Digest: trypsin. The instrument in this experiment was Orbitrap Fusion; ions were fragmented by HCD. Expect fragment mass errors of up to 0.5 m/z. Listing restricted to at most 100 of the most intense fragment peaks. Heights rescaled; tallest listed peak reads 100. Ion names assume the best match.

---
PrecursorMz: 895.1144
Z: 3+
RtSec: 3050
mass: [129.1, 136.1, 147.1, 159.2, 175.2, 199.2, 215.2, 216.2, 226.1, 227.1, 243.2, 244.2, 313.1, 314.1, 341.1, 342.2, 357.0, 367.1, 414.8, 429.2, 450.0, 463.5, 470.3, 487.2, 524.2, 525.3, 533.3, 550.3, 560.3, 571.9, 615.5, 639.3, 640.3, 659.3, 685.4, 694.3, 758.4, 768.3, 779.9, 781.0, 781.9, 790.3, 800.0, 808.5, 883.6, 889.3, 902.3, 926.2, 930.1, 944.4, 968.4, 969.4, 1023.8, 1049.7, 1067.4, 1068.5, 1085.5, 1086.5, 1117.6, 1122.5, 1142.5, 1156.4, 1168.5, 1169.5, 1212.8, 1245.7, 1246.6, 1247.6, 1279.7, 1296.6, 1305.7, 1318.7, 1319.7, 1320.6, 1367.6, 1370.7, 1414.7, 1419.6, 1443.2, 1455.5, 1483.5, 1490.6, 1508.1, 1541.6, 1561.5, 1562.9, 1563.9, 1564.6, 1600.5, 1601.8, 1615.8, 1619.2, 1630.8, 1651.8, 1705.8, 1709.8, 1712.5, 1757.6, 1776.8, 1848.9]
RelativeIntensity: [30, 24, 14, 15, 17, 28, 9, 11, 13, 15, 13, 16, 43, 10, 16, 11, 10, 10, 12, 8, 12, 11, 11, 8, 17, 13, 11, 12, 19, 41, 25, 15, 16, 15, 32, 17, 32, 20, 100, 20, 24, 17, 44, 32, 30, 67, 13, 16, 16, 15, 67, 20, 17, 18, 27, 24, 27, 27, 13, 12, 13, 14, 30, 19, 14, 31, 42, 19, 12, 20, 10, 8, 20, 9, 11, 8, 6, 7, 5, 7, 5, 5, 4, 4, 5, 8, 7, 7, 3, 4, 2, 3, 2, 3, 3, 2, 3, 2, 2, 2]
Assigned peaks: 136.1 -> Imm-Y, 175.2 -> y1, 199.2 -> a2, 227.1 -> b2, 244.2 -> y2-H2O, 463.5 -> b13(3+) or b8(2+), 524.2 -> y4, 571.9 -> b10(2+), 615.5 -> b11(2+), 639.3 -> y5, 659.3 -> b12(2+), 685.4 -> b13-H2O(2+), 694.3 -> b13(2+), 758.4 -> b14(2+), 768.3 -> y6, 800.0 -> b15-H2O(2+), 808.5 -> b15(2+) or b22(3+), 889.3 -> p-H2O(3+), 902.3 -> b17(2+), 968.4 -> y8, 969.4 -> y8+i, 1067.4 -> y9, 1142.5 -> b10, 1168.5 -> y10, 1169.5 -> y10+i, 1296.6 -> y11, 1367.6 -> y12, 1370.7 -> b13-NH3, 1541.6 -> y14, 1757.6 -> y16
Best hit: LLRFASTHTDSSAQTVSLEDYVSR, confident, 99%
PTMs: none
Formula: C115H183N33O41
Calculated mass: 2682.3249 Da
Error: -1.3 ppm
Matched intensity: 42%
Cleavages seen: 14 of 23
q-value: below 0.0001
Order not fixed by the main ion series: R3-H8, T9-D10, Y21-S23